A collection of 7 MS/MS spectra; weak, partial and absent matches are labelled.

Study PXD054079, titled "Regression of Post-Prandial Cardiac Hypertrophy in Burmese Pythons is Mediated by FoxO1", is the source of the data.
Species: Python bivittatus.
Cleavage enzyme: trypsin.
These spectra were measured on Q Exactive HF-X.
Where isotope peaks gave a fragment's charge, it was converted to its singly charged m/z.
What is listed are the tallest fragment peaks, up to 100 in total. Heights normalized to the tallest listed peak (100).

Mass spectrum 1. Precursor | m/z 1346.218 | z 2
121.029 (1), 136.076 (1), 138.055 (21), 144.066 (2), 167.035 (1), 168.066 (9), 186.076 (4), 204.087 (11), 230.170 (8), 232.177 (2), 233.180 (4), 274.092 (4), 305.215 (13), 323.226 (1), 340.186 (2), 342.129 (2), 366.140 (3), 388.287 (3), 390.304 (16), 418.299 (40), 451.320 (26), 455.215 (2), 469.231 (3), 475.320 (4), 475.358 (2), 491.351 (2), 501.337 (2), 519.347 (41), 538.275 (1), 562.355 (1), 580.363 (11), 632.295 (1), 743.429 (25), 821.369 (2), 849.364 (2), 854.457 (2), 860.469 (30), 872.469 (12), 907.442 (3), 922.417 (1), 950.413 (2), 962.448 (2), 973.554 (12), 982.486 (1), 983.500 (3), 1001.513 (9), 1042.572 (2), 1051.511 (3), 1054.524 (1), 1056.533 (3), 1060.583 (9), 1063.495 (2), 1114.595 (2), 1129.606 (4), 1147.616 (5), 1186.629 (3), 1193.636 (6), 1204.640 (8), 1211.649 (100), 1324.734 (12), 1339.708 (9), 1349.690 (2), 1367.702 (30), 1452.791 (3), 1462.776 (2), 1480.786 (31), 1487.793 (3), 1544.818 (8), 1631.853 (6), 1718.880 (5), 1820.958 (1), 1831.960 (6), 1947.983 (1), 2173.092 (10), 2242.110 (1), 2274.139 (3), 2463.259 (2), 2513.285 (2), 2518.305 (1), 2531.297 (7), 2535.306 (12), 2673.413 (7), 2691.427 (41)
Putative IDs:
1. [TMTpro]-ITPEDLSSGYIPLEEYEK[TMTpro] (0.99)
Formula: C110[13C]14H193N21[15N]4O40
Protein: Ankycorbin isoform X1 (RAI14, A0A9F2WDZ8)
Order taken from the database: P3-D5
Peak annotations:
y7 1211.649
b2 519.347
parent 2691.427
b1 418.299
b11 1480.786
b5 860.469
b10 1367.702
y1 451.320
y3 743.429
a1 390.304
intact tag 305.215
y4 872.469
b6 973.554
y8 1324.734
y2 580.363
y16 2173.092
y5 1001.513
a10 1339.708
b7 1060.583
b9 1204.640
y10 1544.818
y13 1831.960
y11 1631.853
y7-H2O 1193.636
y12 1718.880
b8 1147.616
b8-H2O 1129.606
b9-H2O 1186.629
y17 2274.139
a11 1452.791
y5-H2O 983.500
y9 1487.793
int PLEE 469.231
y4-H2O 854.457
b2-H2O 501.337
int PED 342.129
b11-H2O 1462.776
a2 491.351
int PLE 340.186
int PEDL 455.215
y6 1114.595
b10-H2O 1349.690
b7-H2O 1042.572
imm. Y 136.076
int PLEEY 632.295
y2-H2O 562.355

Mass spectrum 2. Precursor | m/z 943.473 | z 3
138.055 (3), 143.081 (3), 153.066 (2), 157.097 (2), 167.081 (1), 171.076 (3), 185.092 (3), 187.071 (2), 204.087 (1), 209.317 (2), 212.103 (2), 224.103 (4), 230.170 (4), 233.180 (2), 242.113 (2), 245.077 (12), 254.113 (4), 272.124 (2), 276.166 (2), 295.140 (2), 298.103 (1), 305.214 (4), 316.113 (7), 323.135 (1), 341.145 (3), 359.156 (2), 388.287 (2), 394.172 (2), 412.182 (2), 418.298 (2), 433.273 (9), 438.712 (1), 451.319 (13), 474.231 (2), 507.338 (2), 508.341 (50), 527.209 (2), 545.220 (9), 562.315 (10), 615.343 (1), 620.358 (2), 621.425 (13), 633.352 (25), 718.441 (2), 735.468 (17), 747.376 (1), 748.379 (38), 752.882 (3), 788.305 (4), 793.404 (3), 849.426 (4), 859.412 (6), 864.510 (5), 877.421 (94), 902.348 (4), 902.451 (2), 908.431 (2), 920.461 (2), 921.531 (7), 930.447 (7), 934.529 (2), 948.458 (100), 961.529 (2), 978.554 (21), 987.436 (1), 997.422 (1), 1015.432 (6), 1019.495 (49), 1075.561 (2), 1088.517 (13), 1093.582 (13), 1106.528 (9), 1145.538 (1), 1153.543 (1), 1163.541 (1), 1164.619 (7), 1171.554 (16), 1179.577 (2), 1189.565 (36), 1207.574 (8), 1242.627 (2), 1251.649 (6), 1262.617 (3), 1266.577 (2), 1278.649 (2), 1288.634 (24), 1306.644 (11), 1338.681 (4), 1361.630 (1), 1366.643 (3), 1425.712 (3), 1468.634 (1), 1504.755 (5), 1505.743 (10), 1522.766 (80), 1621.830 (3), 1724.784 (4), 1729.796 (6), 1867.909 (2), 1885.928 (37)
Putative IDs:
1. [TMTpro]-QEADEAASTVPSSSADGGENLGK[TMTpro] (0.99)
Formula: C104[13C]14H192N28[15N]4O47
Protein: O-acetyl-ADP-ribose deacetylase MACROD2-like (LOC103051887, A0A9F2QY73)
Order taken from the database: none
Peak annotations:
b6 948.458
b5 877.421
y13 1522.766
y2 508.341
b7 1019.495
b4 748.379
b9-H2O 1189.565
b3 633.352
b10-H2O 1288.634
y7 978.554
y4 735.468
y8 1093.582
y1 451.319
y3 621.425
b8-H2O 1088.517
int DE 245.077
b10 1306.644
b2 562.315
y13-NH3 1505.743
b8 1106.528
int PSSSAD 545.220
b1 433.273
b9 1207.574
y6 921.531
int EAD 316.113
y9 1164.619
b6-H2O 930.447
b5-H2O 859.412
y10 1251.649
y5 864.510
y13-H2O 1504.755
a5 849.426
int EAA-H2O 254.113
y11 1338.681
intact tag 305.214
y12 1425.712
y14 1621.830
int PS 185.092
y13-H2O^2 752.882
int AA 143.081
a10 1278.649
a6 920.461
int AD 187.071
int EAA 272.124
y7-NH3 961.529
y8-H2O 1075.561
y4-NH3 718.441
int PS-CO 157.097
a9 1179.577
int EAAS 359.156
int EAD-H2O 298.103
int PS-H2O 167.081
b3-H2O 615.343

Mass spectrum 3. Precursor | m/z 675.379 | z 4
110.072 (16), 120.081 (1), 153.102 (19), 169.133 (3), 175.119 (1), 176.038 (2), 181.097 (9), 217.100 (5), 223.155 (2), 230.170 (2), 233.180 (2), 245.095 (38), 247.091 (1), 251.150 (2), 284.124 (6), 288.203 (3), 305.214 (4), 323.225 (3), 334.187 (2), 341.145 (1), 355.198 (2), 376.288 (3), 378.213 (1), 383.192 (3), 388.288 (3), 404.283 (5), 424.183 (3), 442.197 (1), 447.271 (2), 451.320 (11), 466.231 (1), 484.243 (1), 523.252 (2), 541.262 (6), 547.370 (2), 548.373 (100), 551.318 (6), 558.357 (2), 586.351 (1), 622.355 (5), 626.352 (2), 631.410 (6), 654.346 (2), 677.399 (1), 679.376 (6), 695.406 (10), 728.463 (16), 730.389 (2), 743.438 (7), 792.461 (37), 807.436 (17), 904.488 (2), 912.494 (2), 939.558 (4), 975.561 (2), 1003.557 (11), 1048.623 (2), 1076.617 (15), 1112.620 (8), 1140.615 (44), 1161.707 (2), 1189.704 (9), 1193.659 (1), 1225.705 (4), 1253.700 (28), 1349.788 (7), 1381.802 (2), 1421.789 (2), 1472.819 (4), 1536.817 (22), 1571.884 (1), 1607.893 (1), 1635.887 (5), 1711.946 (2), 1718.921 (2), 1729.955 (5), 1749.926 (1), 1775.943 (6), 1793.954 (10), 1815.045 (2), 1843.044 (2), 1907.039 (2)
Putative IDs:
1. [TMTpro]-VM[Oxidation]AGQPVHIPADVTGLPM[Oxidation]PK[TMTpro] (0.99)
Formula: C108[13C]14H202N26[15N]4O33S2
Protein: Titin (TTN, A0A9F5I8Y1)
Order taken from the database: P10-A11, T14-G15
Peak annotations:
y2 548.373
b8 1140.615
int PM[Oxidation] 245.095
y4 792.461
b9 1253.700
b12 1536.817
b5 807.436
y4-CH4SO 728.463
imm. H 110.072
b8-CH4SO 1076.617
b7 1003.557
y1 451.320
b15 1793.954
y3 695.406
b9-CH4SO 1189.704
a8 1112.620
b5-CH4SO 743.438
b15-H2O 1775.943
b2 551.318
y3-CH4SO 631.410
int PAD 284.124
b4 679.376
int PADVTG 541.262
b1 404.283
b13 1635.887
b3 622.355
b15-CH4SO 1729.955
int PM[Oxidation]-CO 217.100
b12-CH4SO 1472.819
a9 1225.705
b7-CH4SO 939.558
intact tag 305.214
a1 376.288
int PADV 383.192
y11-CH4SO 1381.802
b14-H2O 1718.921
int PVHI 447.271
b11 1421.789
b6 904.488
b16 1907.039
int PVH 334.187
int HI 251.150
b3-CH4SO 558.357
int HI-CO 223.155
a7 975.561
b16-CH4SO 1843.044
int PADVT 484.243
y3-H2O 677.399
b13-CH4SO 1571.884
a13 1607.893

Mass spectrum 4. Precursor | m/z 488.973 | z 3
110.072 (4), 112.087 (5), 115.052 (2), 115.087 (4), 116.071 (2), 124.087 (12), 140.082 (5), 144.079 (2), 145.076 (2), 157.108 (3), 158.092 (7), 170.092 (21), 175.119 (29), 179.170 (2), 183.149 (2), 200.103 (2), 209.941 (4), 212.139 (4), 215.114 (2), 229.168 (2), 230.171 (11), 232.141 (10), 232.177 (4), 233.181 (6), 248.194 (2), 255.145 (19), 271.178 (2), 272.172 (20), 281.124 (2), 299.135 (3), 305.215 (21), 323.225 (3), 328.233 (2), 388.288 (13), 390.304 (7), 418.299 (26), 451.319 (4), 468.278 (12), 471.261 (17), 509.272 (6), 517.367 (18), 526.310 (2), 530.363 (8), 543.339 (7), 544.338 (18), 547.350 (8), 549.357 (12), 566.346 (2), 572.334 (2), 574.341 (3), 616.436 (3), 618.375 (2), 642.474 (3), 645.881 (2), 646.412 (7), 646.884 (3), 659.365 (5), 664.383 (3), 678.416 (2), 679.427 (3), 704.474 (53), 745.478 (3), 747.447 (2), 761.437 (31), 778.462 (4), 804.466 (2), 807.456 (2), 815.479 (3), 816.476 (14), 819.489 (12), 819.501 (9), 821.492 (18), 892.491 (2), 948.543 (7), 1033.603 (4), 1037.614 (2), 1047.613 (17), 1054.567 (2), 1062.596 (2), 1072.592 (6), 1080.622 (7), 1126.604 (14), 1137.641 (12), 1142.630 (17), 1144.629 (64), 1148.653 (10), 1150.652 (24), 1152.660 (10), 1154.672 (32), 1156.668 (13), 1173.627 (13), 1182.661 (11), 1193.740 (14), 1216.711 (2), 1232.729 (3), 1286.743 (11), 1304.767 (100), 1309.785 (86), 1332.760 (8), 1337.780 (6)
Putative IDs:
1. [TMTpro]-LVEDK[TMTpro]PR (0.99)
Formula: C53[13C]14H115N13[15N]4O18
Protein: Serine/arginine-rich splicing factor 6 (SRSF6, A0A9F2QUI2)
Order taken from the database: none
Peak annotations:
y3 704.474
b4 761.437
y1 175.119
b1 418.299
intact tag 305.215
y2 272.172
y2-NH3 255.145
b2 517.367
y6 1047.613
b5 1193.740
y4 819.501
b3 646.412
y5 948.543
y1-NH3 158.092
a1 390.304
imm. R-NH3 112.087
y1-H2O 157.108

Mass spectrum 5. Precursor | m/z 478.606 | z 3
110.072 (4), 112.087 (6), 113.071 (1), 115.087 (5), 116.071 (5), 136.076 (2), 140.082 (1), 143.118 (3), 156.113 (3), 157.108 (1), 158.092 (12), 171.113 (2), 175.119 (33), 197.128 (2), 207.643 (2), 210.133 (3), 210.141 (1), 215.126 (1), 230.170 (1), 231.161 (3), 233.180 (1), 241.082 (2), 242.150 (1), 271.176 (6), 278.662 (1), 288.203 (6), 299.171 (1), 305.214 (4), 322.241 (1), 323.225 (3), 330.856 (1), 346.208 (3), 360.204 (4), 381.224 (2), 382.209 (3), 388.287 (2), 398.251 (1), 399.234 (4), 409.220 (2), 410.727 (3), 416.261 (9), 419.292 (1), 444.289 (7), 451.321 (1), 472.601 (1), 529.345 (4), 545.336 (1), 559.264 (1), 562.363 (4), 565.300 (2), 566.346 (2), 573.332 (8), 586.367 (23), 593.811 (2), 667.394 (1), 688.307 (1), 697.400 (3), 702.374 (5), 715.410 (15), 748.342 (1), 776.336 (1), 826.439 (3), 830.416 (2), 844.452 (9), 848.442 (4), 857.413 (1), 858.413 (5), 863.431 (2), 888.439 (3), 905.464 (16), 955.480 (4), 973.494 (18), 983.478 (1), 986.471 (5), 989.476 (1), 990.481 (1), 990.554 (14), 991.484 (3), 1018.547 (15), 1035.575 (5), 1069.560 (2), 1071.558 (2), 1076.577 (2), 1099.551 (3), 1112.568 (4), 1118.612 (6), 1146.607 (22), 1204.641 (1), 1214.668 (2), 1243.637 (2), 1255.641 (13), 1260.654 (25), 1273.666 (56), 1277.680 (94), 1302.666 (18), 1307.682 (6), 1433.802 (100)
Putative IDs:
1. [TMTpro]-REEEGIQLR (0.50)
2. [TMTpro]-REEEGLQLR (0.50)
Peak annotations (top candidate):
parent 1433.802
y1 175.119
y5 586.367
b7 1146.607
y8 973.494
b5 905.464
y6 715.410
b6 1018.547
a6 990.554
y1-NH3 158.092
y3 416.261
y7 844.452
b2-NH3 573.332
y2-NH3 271.176
y2 288.203
imm. R-NH3 112.087
a7 1118.612
b3-NH3 702.374
b4 848.442
b3^2 360.204
intact tag 305.214
y4 529.345
y8-H2O 955.480
y3-NH3 399.234
a2 562.363
b1^2 231.161
b5-NH3 888.439
y7-H2O 826.439
y6-H2O 697.400
b7-NH3^2 565.300
y1-H2O 157.108
parent-H2O^3 472.601
int GIQ 299.171
y3-H2O 398.251

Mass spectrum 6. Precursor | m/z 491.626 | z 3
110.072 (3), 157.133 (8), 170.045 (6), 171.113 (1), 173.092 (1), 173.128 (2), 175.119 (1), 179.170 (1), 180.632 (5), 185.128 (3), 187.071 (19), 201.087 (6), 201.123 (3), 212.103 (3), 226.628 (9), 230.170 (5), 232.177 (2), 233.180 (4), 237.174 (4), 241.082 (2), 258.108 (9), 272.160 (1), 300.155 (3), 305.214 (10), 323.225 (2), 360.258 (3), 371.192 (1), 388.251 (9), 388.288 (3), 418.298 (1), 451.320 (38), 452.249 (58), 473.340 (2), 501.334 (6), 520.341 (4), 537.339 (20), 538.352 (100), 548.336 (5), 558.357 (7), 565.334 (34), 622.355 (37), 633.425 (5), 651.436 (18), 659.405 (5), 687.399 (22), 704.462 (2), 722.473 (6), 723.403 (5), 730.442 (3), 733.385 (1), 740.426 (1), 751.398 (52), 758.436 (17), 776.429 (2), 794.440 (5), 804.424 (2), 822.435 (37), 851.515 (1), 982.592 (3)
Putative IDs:
1. [TMTpro]-M[Oxidation]IGEALSK[TMTpro] (0.99)
Formula: C52[13C]14H115N11[15N]4O19S
Protein: Prohibitin (PHB2, A0A9F2QA07)
Order taken from the database: none
Peak annotations:
y2 538.352
b1 452.249
b4 751.398
y1 451.320
b5 822.435
b3 622.355
b2 565.334
b4-CH4SO 687.399
a2 537.339
int GE 187.071
y3 651.436
b5-CH4SO 758.436
intact tag 305.214
int GEA 258.108
int AL-CO 157.133
b3-CH4SO 558.357
y4 722.473
b2-CH4SO 501.334
int EA 201.087
a4 723.403
a5 794.440
y3-H2O 633.425
y2-H2O 520.341
int IGE 300.155
int AL 185.128
int LS 201.123
y4-H2O 704.462
int LS-CO 173.128
b5-H2O 804.424
int IGEA 371.192
int ALS 272.160
y5 851.515
b4-H2O 733.385
int IG 171.113
int EA-CO 173.092

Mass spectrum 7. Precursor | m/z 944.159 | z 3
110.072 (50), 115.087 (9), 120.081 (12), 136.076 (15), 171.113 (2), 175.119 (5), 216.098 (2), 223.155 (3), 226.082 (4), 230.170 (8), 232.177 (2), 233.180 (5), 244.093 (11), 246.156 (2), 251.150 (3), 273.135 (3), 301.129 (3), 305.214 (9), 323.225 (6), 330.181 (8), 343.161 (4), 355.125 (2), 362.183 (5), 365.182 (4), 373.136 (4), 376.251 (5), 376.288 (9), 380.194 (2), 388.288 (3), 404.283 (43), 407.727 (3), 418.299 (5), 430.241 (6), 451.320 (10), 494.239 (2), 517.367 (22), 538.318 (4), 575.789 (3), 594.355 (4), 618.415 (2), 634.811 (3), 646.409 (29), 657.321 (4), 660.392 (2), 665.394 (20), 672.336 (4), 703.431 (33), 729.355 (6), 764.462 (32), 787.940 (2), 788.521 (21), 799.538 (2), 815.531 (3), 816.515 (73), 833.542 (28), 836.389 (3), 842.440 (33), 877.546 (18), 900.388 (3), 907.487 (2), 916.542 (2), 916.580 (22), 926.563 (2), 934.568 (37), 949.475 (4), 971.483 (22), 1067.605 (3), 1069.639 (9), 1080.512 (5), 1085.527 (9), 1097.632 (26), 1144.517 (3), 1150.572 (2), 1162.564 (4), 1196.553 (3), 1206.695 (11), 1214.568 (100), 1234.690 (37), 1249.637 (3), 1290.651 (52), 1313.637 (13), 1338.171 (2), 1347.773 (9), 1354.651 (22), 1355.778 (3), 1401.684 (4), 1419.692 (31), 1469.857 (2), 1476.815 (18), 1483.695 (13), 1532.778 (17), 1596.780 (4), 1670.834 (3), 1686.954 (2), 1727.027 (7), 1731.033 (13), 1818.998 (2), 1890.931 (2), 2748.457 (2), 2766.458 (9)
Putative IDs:
1. [TMTpro]-AFAAVLGYHIEPIMLYQDM[Oxidation]TAR (0.98)
Formula: C123[13C]7H201N29[15N]2O35S2
Protein: von Willebrand factor A domain-containing protein 8 (VWA8, A0A9F2NQF7)
Order taken from the database: F2-A3, P12-I13, M14-L15, Y16-D18, M19-T20
Peak annotations:
y11-CH4SO 1290.651
imm. H 110.072
b9 1234.690
b7 934.568
b5 764.462
y12-CH4SO 1419.692
b8 1097.632
y11 1354.651
b4 665.394
b11 1476.815
b6 877.546
y13-CH4SO 1532.778
imm. Y 136.076
y12 1483.695
imm. F 120.081
a9 1206.695
intact tag 305.214
a8 1069.639
b10 1347.773
y3-NH3 330.181
y4-CH4SO 430.241
y1 175.119
int HIE-H2O 362.183
b1 376.251
y9-CH4SO 1080.512
y13 1596.780
b3 594.355
y8-CH4SO 949.475
y7 900.388
y9 1144.517
y7-CH4SO 836.389
y2 246.156
y4 494.239
int HIE 380.194
b13 1686.954